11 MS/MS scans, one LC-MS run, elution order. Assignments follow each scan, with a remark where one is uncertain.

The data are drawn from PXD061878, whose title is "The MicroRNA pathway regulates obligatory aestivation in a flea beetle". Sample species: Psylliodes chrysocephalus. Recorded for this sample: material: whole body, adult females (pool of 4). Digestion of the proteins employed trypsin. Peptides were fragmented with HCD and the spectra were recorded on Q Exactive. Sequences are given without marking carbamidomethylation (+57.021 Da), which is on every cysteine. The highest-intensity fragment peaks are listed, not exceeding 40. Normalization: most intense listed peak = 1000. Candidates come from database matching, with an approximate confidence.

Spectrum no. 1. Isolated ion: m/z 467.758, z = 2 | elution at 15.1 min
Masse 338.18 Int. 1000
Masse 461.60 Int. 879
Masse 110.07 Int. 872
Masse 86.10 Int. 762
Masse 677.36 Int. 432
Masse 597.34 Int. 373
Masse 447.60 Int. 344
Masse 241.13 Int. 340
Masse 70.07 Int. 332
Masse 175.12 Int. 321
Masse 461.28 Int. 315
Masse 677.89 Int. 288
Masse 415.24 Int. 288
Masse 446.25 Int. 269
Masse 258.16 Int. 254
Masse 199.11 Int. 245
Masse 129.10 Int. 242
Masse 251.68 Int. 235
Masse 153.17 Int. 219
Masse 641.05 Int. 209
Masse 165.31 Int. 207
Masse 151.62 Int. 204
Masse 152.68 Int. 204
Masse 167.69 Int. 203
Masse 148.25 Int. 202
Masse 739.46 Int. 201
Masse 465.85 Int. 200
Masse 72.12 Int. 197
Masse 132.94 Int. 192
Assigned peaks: y1 (175.12), y2 (338.18), y5 (677.36), b2 (258.16), b5 (597.34), b2-NH3 (241.13), imm(P) (70.07), imm(L/I) (86.10)
Candidate sequences:
* TRPIEYR (confidence 0.40)
Precursor neutral mass: 933.501 Da

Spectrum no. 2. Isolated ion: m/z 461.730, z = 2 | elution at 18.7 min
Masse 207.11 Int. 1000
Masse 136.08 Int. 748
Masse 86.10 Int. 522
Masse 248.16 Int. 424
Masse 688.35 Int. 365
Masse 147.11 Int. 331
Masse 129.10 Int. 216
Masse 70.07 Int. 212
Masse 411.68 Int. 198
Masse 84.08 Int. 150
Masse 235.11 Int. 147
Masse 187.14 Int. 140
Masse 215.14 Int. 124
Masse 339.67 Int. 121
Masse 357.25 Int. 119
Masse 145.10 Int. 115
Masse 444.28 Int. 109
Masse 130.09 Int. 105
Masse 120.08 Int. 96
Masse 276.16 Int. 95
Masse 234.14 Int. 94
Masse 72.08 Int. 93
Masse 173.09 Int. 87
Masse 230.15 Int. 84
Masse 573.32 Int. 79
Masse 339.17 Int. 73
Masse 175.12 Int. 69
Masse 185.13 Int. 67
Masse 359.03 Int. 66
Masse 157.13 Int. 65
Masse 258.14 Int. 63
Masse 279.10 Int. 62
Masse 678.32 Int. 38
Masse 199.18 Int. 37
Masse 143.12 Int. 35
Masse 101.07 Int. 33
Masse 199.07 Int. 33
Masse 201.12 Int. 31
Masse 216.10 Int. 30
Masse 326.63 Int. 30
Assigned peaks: y1 (147.11), y2 (234.14), y5 (573.32), y6 (688.35), b2 (235.11), y1-H2O (129.10), y1-NH3 (130.09), a2 (207.11), imm(P) (70.07), imm(K-NH3) (84.08), imm(L/I) (86.10), imm(F) (120.08)
Candidate sequences:
* FSDIPESK (confidence 0.50)
Precursor neutral mass: 921.445 Da

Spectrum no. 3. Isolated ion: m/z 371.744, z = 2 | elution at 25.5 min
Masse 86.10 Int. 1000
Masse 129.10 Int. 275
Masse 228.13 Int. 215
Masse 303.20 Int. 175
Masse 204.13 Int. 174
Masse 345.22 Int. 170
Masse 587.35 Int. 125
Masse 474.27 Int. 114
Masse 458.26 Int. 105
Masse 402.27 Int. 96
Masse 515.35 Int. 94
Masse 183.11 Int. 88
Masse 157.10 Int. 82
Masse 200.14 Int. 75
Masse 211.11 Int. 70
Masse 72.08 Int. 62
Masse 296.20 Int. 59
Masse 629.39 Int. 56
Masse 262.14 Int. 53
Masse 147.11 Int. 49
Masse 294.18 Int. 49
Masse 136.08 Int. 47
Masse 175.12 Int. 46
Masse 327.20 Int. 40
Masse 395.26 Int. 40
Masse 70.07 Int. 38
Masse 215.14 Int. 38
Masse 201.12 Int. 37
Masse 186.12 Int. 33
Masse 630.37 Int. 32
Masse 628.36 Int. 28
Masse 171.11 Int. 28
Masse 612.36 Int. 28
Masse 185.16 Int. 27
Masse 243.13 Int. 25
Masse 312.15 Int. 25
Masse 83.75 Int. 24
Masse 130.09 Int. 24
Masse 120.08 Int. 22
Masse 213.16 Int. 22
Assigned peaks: y1 (147.11), y2 (204.13), y3 (303.20), y4 (402.27), y5 (515.35), y6 (629.39), b2 (228.13), y1-H2O (129.10), y1-NH3 (130.09), y2-H2O (186.12), y6-NH3 (612.36), b2-NH3 (211.11), a2 (200.14), int(VG) (157.10), int(IV-CO) (185.16), int(IV) (213.16), int(NIV) (327.20), imm(V) (72.08), imm(L/I) (86.10)
Candidate sequences:
* LNIVVGK (confidence 0.99)
Modified residues: none
Calculated monoisotopic mass: 741.4749 Da
Precursor neutral mass: 741.473 Da

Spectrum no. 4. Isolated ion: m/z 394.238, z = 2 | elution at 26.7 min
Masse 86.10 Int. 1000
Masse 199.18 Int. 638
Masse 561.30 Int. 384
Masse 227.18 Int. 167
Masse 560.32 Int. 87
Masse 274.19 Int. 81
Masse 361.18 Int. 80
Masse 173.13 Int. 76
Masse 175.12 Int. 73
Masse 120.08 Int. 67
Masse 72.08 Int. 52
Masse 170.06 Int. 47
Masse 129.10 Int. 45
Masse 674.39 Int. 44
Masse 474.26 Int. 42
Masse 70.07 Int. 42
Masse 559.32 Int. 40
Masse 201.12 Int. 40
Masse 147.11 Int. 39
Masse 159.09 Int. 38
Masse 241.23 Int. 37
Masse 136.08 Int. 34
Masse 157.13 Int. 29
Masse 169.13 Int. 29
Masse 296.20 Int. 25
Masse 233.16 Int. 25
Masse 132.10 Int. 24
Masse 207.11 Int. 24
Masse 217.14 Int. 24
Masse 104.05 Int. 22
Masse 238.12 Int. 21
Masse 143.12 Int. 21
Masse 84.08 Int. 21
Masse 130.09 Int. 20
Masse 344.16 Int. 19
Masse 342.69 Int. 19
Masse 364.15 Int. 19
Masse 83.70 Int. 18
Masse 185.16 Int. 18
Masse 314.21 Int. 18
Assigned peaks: y1 (175.12), y3 (361.18), y4 (474.26), y5 (561.30), b2 (227.18), b3 (314.21), y3-NH3 (344.16), b3-H2O (296.20), a2 (199.18), int(IS-CO) (173.13), int(IS) (201.12), imm(L/I) (86.10)
Candidate sequences:
* IISLEGR (confidence 0.60)
* ILSNVNK (confidence 0.20)
More than one peptide fits the precursor and some of the fragments.
Precursor neutral mass: 786.461 Da

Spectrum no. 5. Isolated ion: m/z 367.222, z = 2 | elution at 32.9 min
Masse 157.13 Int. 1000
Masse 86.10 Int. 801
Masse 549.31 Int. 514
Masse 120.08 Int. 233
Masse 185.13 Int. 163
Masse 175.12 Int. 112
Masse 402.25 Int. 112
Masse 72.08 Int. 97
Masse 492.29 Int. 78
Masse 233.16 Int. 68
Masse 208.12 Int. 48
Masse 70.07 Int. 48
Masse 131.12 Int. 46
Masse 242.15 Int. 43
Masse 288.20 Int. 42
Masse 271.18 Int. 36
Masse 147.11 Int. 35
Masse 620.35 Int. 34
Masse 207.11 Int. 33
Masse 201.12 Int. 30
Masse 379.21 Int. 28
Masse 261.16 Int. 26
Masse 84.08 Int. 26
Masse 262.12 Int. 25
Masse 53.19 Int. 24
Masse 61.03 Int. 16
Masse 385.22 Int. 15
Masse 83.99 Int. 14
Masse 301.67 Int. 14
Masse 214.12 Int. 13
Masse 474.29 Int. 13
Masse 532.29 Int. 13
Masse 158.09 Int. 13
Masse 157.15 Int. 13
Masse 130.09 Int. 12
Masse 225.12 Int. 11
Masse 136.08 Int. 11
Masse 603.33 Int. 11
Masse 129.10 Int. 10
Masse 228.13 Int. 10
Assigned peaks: no assignments
Candidate sequences: no peptide assigned
Precursor neutral mass: 732.429 Da

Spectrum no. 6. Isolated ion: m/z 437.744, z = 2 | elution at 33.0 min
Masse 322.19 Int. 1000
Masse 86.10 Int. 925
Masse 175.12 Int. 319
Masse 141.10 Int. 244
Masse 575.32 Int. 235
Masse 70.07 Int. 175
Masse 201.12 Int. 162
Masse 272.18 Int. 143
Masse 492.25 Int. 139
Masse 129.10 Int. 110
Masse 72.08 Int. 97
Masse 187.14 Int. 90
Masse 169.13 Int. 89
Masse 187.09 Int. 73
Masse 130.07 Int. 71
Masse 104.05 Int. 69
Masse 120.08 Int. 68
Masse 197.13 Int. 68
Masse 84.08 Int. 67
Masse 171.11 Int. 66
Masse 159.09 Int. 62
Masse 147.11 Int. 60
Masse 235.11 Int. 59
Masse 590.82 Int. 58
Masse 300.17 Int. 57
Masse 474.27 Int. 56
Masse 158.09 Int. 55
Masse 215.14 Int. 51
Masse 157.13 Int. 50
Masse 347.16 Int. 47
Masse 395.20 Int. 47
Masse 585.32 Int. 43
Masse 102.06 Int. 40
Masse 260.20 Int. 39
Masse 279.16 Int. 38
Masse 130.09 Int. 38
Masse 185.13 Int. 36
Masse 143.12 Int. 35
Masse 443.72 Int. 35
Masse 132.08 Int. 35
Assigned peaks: y1 (175.12), y4 (474.27), y5 (575.32), b2 (300.17), y1-NH3 (158.09), a2 (272.18), imm(L/I) (86.10), imm(W) (159.09)
Candidate sequences:
* LWTALDR (confidence 0.45)
Precursor neutral mass: 873.473 Da

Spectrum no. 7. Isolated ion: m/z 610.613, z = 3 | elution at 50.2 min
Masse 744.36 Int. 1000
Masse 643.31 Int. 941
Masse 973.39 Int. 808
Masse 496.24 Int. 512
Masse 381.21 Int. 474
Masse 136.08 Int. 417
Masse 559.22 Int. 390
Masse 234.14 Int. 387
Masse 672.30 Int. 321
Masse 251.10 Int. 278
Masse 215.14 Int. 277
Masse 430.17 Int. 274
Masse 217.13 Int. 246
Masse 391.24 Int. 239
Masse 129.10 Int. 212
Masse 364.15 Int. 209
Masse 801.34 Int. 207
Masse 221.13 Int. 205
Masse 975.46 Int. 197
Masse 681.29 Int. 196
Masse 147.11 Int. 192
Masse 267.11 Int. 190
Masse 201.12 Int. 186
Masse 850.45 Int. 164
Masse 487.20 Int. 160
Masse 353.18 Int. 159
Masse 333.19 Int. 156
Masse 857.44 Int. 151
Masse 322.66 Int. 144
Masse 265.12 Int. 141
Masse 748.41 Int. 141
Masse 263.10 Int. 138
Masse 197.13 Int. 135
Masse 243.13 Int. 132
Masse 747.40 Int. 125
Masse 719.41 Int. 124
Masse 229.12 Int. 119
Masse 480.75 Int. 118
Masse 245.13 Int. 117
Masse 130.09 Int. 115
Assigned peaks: no assignments
Candidate sequences: not identified
Precursor neutral mass: 1828.817 Da

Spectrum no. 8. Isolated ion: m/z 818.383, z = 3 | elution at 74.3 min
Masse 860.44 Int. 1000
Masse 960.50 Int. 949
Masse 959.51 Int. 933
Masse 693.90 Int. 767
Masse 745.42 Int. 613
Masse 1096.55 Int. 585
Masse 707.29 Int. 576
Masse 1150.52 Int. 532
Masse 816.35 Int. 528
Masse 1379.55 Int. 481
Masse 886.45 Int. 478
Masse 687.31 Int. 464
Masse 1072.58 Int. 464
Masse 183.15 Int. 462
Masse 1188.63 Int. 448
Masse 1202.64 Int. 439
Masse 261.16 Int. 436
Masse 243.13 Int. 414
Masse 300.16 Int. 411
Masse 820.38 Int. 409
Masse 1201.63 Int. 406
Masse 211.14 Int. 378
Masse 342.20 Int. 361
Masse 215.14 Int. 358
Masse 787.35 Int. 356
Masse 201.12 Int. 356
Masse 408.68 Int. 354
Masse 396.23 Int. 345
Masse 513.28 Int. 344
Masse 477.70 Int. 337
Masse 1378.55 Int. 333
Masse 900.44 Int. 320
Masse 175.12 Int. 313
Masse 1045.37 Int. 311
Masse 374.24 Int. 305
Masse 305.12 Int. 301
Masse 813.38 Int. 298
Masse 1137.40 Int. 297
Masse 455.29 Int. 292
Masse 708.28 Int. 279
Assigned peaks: no assignments
Candidate sequences: not identified
Precursor neutral mass: 2452.127 Da

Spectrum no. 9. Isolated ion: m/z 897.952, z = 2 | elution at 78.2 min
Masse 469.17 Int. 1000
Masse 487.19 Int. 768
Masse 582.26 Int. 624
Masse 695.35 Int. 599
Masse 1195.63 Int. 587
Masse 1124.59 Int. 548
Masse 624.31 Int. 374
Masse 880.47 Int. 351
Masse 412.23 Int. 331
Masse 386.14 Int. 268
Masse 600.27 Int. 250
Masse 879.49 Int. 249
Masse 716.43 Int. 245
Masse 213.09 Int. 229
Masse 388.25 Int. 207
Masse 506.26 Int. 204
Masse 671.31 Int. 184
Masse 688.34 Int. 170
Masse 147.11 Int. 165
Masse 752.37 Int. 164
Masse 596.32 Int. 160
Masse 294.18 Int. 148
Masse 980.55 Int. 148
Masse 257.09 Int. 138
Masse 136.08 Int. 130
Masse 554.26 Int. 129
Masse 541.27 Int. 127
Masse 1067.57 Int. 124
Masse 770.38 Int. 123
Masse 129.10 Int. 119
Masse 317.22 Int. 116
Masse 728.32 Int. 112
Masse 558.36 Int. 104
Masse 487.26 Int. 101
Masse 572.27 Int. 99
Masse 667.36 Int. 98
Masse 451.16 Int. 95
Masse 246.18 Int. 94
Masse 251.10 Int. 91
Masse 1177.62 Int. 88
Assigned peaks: no assignments
Candidate sequences: no peptide assigned
Precursor neutral mass: 1793.889 Da

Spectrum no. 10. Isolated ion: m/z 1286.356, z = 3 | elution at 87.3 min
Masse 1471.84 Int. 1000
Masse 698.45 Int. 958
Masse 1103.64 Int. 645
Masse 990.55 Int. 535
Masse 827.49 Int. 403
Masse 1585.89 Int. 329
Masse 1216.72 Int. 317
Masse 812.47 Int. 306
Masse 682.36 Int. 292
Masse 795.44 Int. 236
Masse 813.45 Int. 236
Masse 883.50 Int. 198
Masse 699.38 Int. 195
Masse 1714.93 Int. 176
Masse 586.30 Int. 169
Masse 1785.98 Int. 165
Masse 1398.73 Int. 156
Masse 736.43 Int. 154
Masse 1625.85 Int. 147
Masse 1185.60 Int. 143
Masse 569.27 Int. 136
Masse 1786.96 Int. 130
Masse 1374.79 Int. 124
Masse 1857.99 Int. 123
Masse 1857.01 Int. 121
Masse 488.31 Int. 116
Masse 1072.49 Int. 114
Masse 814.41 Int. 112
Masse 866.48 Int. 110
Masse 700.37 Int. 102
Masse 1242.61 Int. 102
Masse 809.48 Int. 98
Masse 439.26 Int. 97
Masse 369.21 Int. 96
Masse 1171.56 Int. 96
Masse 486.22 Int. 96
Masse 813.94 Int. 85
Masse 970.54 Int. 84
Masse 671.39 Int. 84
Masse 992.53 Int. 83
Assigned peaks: no assignments
Candidate sequences: unidentified
Precursor neutral mass: 3856.046 Da

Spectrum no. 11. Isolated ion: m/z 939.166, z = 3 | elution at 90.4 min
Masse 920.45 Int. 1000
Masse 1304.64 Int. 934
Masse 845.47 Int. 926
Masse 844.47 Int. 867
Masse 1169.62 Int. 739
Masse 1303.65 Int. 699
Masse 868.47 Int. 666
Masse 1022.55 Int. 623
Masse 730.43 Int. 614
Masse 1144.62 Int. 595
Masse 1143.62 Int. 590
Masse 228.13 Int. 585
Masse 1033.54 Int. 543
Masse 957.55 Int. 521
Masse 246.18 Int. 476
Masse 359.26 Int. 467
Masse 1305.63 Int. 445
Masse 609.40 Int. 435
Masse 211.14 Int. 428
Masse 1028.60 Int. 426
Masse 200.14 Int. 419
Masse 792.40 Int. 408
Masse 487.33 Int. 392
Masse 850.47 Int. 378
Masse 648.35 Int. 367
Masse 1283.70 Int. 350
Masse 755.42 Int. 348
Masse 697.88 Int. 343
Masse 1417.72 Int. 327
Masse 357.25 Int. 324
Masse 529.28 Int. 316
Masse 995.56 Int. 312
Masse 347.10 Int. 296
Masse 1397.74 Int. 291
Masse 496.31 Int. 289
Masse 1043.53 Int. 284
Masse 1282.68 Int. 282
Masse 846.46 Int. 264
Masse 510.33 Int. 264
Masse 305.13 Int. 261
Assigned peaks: y8 (792.40), y10 (920.45), y11 (1033.54), b9 (995.56), b11²⁺ (648.35), b12²⁺ (697.88)
Candidate sequences:
* VRPTVMTPIWNVAGFLLGAGTAMLGDK (confidence 0.60)
Precursor neutral mass: 2814.476 Da